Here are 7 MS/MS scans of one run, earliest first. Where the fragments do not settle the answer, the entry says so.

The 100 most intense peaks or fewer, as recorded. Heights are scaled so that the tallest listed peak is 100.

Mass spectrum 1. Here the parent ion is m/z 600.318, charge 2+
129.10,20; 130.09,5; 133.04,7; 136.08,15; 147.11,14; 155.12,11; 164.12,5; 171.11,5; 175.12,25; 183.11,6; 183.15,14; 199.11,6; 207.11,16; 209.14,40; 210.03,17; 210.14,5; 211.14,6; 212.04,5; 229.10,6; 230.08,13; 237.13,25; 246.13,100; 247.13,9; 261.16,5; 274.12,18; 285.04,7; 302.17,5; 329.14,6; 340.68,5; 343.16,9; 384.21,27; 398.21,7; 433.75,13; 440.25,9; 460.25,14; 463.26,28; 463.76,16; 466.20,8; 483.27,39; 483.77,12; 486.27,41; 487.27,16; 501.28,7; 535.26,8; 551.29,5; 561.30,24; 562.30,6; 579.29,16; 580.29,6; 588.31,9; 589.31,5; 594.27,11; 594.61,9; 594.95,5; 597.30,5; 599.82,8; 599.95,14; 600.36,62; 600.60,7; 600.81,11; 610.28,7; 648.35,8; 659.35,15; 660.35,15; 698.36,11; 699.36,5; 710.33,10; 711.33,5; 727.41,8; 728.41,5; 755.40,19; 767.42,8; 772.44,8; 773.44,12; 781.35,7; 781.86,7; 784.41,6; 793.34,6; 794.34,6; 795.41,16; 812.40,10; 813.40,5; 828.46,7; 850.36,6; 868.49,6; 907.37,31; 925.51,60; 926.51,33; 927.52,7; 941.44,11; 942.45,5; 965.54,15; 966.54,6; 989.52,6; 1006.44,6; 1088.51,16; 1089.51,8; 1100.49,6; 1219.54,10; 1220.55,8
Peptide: C(+57.02)LPTLQPQNK picked at isotope +1
Confidence: confident
Intensity explained: 32%
Order taken from the database: C1-L2, L5-Q6, P7-Q8
Assignments: 246.13 a2, 925.51 y8, 486.27 y4, 926.51 y8 iso1, 463.26 y8 2+, 129.10 y1-H2O, 274.12 b2, 463.76 y8 2+ iso1, 487.27 y4 iso1, 147.11 y1, 247.13 a2 iso1, 440.25 int PTLQ, 599.82 parent 2+, 727.41 y6, 133.04 a1, 828.46 y7, 927.52 y8 iso2, 130.09 y1-NH3, 597.30 y5-NH3, 261.16 y2

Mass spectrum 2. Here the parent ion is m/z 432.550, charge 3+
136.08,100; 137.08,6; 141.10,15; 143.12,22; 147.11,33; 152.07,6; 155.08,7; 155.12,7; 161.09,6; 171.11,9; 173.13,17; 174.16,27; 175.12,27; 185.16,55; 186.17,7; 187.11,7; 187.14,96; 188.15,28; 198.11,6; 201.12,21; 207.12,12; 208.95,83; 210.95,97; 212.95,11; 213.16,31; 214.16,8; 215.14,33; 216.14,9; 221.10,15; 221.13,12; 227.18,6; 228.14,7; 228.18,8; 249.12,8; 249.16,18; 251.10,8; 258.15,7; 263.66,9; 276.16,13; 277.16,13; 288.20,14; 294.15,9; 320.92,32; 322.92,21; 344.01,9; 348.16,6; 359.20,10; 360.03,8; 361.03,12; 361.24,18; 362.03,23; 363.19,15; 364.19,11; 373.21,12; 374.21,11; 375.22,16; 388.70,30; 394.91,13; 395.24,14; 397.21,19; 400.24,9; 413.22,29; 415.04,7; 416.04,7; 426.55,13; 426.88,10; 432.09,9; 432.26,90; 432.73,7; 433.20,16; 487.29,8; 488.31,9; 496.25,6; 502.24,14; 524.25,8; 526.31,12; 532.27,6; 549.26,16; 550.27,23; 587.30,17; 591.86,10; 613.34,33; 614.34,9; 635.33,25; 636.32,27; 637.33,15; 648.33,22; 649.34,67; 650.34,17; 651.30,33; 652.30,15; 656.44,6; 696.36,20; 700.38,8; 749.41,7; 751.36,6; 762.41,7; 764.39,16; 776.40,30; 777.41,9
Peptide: QDYIYSIHTR
Confidence: confident
Intensity explained: 18%
Order taken from the database: Q1-I4
Assignments: 136.08 immonium Y, 613.34 y5, 776.40 y6, 388.70 y6 2+, 413.22 y3, 175.12 y1, 276.16 y2, 426.55 parent-H2O 3+, 207.12 y3 2+, 526.31 y4, 426.88 parent-H2O 3+ iso1, 777.41 y6 iso1, 263.66 y4 2+, 614.34 y5 iso1, 198.11 y3-H2O 2+, 137.08 immonium Y iso1

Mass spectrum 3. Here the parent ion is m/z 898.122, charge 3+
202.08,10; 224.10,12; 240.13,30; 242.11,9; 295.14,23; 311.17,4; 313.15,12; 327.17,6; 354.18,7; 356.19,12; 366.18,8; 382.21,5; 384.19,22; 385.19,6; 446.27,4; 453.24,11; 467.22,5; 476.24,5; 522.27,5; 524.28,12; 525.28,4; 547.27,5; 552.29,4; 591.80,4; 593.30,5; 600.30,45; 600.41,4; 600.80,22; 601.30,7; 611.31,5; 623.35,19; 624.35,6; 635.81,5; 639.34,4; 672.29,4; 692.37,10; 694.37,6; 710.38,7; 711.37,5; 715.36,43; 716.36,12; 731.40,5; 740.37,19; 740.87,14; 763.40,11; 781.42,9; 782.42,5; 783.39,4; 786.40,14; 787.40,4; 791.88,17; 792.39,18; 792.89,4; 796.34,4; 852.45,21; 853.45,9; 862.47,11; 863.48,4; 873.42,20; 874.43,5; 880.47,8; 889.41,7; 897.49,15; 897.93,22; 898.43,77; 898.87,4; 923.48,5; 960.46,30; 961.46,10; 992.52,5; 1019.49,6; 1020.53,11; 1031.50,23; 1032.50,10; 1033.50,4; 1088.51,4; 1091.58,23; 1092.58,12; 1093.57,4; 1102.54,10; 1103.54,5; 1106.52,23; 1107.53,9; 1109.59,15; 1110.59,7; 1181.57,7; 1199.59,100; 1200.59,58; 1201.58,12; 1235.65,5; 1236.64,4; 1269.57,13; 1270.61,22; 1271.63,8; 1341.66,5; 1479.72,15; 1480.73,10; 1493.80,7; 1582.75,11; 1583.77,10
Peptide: none found

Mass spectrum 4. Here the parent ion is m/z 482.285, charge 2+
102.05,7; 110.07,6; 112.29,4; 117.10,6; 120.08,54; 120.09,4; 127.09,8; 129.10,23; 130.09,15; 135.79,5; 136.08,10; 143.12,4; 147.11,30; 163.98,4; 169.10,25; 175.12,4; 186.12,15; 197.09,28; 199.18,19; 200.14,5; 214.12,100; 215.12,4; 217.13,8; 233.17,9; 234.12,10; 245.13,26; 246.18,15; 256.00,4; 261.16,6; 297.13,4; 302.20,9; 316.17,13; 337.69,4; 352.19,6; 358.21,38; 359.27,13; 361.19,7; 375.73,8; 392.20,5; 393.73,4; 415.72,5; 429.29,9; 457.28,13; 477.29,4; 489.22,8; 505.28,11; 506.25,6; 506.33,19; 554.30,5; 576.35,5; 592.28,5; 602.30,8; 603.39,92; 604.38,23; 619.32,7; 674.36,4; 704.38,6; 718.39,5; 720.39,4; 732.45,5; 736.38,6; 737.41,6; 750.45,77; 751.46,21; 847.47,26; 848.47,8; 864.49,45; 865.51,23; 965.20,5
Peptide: VNFPFLVK
Confidence: confident
Intensity explained: 70%
Order taken from the database: none
Assignments: 214.12 b2, 603.39 y5, 750.45 y6, 120.08 immonium F, 864.49 y7, 358.21 int PFL, 147.11 y1, 197.09 b2-NH3, 847.47 y7-NH3, 245.13 int FP, 129.10 y1-H2O, 751.46 y6 iso1, 506.33 y4, 130.09 y1-NH3, 246.18 y2, 186.12 a2, 359.27 y3, 457.28 int PFLV, 505.28 int FPFL, 233.17 int FL-CO, 302.20 y5 2+, 375.73 y6 2+, 217.13 int FP-CO, 848.47 y7-NH3 iso1, 361.19 b3, 261.16 int FL, 718.39 b6, 215.12 b2 iso1

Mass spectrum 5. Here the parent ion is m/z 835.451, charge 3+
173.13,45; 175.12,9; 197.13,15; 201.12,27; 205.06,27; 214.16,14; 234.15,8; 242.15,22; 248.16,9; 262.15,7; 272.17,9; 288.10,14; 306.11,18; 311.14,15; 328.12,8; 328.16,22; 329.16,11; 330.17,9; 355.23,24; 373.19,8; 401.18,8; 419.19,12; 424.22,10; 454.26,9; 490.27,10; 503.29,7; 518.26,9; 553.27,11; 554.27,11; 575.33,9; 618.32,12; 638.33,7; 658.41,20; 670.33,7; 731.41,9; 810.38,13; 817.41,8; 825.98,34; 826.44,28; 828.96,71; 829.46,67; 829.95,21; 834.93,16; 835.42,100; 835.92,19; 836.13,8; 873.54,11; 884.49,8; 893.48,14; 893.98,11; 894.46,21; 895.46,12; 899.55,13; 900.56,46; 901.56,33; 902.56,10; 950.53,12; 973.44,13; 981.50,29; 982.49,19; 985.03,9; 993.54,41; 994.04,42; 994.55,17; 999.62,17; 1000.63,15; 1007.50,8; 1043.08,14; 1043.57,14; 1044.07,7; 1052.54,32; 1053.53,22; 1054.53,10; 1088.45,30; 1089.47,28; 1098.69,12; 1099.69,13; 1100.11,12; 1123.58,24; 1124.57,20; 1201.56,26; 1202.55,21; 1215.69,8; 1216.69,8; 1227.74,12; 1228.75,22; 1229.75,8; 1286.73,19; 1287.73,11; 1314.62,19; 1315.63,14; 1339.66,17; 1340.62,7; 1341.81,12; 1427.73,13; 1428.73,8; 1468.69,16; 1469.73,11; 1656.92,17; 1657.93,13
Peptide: M(+15.99)GTLVSLEPSSVANDISKPVLTTK picked at isotope +1
Confidence: confident
Intensity explained: 30%
Order taken from the database: M1-G2, S6-L7, P9-V12, N14-I16, S17-K18, P19-T22, T23-K24
Assignments: 828.96 y16 2+, 829.46 y16 2+ iso1, 994.04 y19 2+ iso1, 993.54 y19 2+, 205.06 b2, 658.41 y6, 1286.73 y12, 306.11 b3, 994.55 y19 2+ iso2, 1656.92 y16, 1043.57 y20 2+ iso1, 1043.08 y20 2+, 893.48 y17 2+, 288.10 b3-H2O, 1657.93 y16 iso1, 419.19 b4, 1287.73 y12 iso1, 873.54 y8, 893.98 y17 2+ iso1, 490.27 a5, 518.26 b5, 248.16 y2, 454.26 b5-CH4SO, 985.03 y19-NH3 2+, 401.18 b4-H2O, 1215.69 y11, 1216.69 y11 iso1, 1044.07 y20 2+ iso2

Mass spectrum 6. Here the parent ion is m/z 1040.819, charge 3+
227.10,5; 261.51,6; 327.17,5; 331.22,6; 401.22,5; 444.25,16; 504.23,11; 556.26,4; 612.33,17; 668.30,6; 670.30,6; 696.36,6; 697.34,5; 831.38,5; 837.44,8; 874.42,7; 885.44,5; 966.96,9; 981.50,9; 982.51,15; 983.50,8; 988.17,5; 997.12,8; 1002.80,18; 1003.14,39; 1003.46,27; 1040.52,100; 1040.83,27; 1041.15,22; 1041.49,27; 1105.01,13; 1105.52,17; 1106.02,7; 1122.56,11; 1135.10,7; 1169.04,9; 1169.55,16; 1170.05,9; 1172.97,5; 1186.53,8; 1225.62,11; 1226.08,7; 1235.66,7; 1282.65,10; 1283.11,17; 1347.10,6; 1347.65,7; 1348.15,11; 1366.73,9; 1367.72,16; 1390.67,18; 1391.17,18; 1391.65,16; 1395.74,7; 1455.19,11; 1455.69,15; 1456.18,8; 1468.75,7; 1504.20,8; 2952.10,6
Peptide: LPESENLQ(+0.98)EFWANLIGGVDMVTDDDRR
Confidence: likely
Also possible: LPESENLQEFWAN(+0.98)LIGGVDMVTDDDRR (unlikely)
Too few site-determining ions to place the modification firmly.
Assignments, assuming the first: 1040.83 parent 3+, 1105.52 y19 2+ iso1, 1283.11 y22 2+, 1169.55 y20 2+, 1105.01 y19 2+, 504.23 y8 2+, 1170.05 y20 2+ iso1, 966.96 y17 2+, 1504.20 y26 2+, 1226.08 y21 2+, 1106.02 y19 2+ iso2, 331.22 y2, 670.30 b6, 668.30 y12 2+, 556.26 b5

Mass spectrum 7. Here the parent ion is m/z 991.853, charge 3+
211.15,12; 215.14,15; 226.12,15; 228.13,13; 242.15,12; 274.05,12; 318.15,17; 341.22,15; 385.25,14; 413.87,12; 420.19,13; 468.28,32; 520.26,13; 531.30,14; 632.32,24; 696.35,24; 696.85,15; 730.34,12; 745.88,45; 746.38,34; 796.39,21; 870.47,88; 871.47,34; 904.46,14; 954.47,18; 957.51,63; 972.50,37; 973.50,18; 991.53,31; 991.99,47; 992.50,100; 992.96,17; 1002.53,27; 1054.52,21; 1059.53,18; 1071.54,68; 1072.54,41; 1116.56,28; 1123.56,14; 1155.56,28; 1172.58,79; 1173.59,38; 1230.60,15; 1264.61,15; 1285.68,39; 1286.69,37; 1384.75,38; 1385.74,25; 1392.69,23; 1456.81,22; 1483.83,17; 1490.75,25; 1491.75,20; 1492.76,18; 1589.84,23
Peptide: TGPLVEDFLSGFQVVVLTNSPLEDQLR
Confidence: probable
Intensity explained: 57%
Order taken from the database: T1-V5, E6-L9, F12-V14, P21-E23, D24-R27
Assignments: 870.47 y7, 1172.58 y10, 1071.54 y9, 957.51 y8, 1072.54 y9 iso1, 1285.68 y11, 1384.75 y12, 1286.69 y11 iso1, 972.50 b9, 871.47 y7 iso1, 468.28 b5, 1155.56 y10-NH3, 1116.56 b11, 1490.75 b14, 1385.74 y12 iso1, 1589.84 b15, 1054.52 y9-NH3, 1491.75 b14 iso1, 1492.76 b14 iso2, 973.50 b9 iso1, 1059.53 b10, 1483.83 y13, 215.14 int LT, 531.30 y4, 228.13 a3, 420.19 int SGFQ, 211.15 int PL, 242.15 int QL

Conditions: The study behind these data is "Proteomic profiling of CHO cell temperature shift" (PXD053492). Taxonomy: Cricetulus griseus. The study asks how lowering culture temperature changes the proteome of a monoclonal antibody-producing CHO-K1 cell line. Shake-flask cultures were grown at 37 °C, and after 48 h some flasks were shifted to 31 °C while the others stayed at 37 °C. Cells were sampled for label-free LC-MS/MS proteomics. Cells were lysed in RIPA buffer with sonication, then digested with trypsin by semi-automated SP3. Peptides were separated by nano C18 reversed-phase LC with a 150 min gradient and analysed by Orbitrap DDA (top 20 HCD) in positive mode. Sample details: strain: CHO-K1 (monoclonal antibody producing); material: cells; medium: SFM-II; treatment: 37 °C (no shift). Digestion was done with trypsin. Setup: Orbitrap Eclipse, HCD.